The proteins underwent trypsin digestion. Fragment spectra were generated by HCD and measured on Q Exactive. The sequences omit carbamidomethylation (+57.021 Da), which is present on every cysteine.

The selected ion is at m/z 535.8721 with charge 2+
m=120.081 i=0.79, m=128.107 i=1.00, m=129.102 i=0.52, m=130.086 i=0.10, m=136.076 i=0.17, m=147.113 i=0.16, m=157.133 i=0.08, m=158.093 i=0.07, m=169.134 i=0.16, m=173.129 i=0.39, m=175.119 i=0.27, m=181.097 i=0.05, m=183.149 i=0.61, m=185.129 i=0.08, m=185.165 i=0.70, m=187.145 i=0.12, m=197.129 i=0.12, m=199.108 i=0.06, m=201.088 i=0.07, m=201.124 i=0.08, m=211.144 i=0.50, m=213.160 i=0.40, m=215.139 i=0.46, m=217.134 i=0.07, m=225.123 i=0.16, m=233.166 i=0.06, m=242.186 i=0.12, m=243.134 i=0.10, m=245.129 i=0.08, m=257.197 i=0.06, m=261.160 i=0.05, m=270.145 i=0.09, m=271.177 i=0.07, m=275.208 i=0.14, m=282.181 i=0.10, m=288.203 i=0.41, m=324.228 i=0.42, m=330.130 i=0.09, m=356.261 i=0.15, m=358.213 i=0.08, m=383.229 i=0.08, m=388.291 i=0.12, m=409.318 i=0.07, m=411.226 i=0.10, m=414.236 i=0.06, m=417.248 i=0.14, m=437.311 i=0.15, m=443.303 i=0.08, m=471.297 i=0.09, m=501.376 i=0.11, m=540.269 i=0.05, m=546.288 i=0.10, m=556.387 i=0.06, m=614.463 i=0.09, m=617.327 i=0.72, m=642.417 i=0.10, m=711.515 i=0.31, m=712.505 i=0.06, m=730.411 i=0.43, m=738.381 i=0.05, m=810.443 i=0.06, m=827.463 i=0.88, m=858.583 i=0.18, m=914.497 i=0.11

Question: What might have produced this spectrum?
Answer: VLFPLLLKK
Probability: 99%

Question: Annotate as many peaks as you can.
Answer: y1 at 147.113, y2 at 275.208, y3 at 388.291, y4 at 501.376, y5 at 614.463, y6 at 711.515, y6++ at 356.261, y7 at 858.583, b2 at 213.160, y1-H2O at 129.102, y1-NH3 at 130.086, y2-H2O at 257.197, a2 at 185.165, int PLL at 324.228, int LFP at 358.213, int PLLL at 437.311, int LFPL at 471.297, Imm-F at 120.081